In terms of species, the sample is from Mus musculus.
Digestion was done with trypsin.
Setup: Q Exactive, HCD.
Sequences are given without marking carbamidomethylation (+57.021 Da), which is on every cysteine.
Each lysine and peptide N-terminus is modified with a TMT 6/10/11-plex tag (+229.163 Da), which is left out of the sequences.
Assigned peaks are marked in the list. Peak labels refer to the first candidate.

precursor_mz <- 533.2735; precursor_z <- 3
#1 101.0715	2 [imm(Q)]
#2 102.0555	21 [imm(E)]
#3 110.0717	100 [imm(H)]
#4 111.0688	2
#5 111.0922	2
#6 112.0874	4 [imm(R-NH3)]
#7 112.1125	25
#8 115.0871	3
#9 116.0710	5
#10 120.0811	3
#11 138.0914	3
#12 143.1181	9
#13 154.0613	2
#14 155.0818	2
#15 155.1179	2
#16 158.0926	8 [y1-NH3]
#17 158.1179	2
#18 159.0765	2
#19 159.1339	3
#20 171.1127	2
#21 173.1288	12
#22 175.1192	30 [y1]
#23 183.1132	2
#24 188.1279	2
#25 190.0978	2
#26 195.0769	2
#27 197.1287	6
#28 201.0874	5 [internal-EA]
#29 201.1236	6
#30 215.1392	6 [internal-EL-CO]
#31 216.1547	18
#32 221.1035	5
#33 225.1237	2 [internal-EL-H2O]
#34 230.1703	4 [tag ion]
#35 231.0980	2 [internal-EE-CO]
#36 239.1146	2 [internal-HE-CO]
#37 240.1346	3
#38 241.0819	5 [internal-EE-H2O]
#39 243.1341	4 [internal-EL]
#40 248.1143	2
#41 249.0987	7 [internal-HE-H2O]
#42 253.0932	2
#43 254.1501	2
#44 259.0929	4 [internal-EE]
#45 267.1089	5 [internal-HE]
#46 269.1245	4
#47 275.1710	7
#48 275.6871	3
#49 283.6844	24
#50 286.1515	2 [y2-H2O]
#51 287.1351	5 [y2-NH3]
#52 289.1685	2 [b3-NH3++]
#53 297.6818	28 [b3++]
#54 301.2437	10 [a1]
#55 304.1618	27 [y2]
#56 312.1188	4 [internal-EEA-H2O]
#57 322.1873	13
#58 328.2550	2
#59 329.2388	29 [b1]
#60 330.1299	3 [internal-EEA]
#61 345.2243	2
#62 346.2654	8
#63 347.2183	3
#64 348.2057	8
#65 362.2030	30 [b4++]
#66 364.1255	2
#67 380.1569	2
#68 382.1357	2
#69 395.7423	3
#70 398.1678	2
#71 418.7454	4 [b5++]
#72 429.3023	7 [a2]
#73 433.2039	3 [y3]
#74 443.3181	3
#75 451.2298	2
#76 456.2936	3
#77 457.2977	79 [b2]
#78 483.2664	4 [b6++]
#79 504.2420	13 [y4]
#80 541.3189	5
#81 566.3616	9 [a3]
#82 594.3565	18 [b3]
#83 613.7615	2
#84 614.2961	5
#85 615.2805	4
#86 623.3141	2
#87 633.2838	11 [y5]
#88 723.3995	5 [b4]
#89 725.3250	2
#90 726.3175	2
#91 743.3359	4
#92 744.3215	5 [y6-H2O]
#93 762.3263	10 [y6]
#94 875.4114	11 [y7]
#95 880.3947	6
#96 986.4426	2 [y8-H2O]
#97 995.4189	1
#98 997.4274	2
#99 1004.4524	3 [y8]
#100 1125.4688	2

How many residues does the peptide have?
Residue count: 11.

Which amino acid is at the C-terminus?
Arginine, R.

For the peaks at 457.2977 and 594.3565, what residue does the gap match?
Gap: 137.0588 | Match: histidine (H) | Residue mass: 137.0589

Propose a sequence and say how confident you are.
VQHELEEAEER - confident

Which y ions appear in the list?
y1, y2, y3, y4, y5, y6, y7 and y8.

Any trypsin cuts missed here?
None present.

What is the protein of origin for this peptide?
Myosin, heavy polypeptide 13, skeletal muscle (Myh13, B1AR69), residues 1903 to 1913.